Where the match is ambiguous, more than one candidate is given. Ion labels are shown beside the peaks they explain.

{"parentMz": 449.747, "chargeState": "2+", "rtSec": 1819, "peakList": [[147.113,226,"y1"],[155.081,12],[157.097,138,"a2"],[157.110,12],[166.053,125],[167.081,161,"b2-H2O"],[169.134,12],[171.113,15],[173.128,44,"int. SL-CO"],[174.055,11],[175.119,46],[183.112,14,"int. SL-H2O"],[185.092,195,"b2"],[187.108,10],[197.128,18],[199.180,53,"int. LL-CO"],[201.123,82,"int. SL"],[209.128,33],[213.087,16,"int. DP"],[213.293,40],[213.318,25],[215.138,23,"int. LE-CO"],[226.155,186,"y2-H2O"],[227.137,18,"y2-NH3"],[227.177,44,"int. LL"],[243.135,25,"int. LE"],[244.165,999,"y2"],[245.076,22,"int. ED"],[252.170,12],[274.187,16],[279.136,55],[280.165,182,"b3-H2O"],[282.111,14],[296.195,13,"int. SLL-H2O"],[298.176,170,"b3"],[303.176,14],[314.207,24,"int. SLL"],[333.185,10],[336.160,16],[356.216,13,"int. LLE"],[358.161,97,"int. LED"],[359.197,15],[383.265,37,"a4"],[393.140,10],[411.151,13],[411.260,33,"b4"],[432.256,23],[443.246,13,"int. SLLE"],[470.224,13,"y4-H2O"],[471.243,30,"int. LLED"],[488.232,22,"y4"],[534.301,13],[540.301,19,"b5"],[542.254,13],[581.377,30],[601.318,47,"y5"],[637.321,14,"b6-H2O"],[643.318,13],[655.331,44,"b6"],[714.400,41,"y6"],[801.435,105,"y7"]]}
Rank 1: PSLLEDPK, 0.99
Elemental formula: C40H67N9O14 | Calculated mass: 897.4807 Da | Order taken from the database: none

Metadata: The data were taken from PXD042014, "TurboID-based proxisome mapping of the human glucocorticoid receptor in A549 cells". Sample species: Homo sapiens. The digestion used trypsin. How were the spectra acquired? On Q Exactive HF, using HCD.